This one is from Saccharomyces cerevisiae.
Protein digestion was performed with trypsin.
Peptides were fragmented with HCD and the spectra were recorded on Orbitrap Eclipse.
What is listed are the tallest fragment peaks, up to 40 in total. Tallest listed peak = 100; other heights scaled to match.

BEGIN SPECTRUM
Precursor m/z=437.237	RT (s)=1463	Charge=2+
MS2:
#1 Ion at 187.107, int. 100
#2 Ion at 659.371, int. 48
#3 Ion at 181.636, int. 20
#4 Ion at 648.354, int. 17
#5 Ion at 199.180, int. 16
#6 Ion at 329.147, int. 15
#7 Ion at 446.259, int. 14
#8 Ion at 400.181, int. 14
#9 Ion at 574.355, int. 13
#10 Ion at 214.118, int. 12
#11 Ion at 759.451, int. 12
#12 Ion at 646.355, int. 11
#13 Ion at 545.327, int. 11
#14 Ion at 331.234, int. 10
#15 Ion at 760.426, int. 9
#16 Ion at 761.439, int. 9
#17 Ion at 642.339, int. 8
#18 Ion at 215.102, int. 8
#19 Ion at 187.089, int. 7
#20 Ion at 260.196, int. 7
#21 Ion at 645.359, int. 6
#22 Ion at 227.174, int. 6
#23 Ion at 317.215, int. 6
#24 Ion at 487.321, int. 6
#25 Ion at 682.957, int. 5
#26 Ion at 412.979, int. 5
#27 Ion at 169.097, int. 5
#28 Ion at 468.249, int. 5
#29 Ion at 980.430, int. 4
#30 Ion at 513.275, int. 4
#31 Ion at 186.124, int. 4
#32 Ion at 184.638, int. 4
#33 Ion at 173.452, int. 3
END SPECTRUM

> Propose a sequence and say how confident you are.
{"DVNVDALK": 0.99}

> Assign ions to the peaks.
* 186.124 = VN-CO internal
* 187.107 = a2
* 214.118 = VN internal
* 215.102 = b2
* 260.196 = y2
* 329.147 = b3
* 331.234 = y3
* 400.181 = NVDA internal
* 446.259 = y4
* 545.327 = y5
* 642.339 = y6-NH3
* 659.371 = y6

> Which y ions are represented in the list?
y2, y3, y4, y5 and y6.